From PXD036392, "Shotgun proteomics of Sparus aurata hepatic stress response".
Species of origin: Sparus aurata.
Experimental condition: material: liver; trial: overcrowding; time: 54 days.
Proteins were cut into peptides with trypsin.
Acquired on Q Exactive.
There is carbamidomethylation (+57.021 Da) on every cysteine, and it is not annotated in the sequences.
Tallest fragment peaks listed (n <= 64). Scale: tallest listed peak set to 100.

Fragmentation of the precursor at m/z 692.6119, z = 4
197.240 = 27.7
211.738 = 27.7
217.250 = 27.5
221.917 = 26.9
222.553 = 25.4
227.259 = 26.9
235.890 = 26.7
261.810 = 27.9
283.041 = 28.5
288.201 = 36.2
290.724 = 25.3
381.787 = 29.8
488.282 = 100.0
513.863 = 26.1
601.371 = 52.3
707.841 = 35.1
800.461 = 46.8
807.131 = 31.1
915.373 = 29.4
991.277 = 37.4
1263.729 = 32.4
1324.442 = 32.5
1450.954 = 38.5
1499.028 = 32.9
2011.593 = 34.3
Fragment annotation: 488.282 y(4) | 601.371 y(5) | 800.461 y(7) | 288.201 y(2)
Shortlist: {"KLEGDFTEIHDQIAELQAQIAELR": "60%"}